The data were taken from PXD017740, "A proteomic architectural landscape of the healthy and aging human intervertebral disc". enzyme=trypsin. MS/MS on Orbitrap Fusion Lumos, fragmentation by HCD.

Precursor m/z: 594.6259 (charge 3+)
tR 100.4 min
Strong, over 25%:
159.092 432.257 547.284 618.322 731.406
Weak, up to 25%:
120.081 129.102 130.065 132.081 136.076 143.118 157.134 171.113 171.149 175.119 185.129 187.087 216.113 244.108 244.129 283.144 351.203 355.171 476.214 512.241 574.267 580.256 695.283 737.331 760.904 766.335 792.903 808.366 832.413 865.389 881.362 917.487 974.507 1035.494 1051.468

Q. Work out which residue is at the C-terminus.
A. It is arginine (R).

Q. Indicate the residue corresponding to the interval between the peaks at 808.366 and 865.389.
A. The two peaks differ by 57.023; this matches glycine (G), residue mass 57.021.

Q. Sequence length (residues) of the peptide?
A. The peptide is 16 residues long.

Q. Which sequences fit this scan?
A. GLDKC(cam)YAGWLADGSLR
Confidence: 99%
Other contenders: none

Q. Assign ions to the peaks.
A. 618.322 = y(6); 432.257 = y(4); 547.284 = y(5); 159.092 = W immonium; 731.406 = y(7); 865.389 = b(8); 1051.468 = b(9); 175.119 = y(1); 136.076 = Y immonium; 808.366 = b(7); 244.108 = int. GW; 143.118 = a(2); 974.507 = y(9); 737.331 = b(6); 216.113 = int. GW-CO; 244.129 = int. DK; 157.134 = int. LA-CO; 574.267 = b(5); 185.129 = int. LA; 171.113 = b(2); 917.487 = y(8)

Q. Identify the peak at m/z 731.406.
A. At m/z 731.406: y(7), corresponding to the last 7 residues (LADGSLR), charge 1+.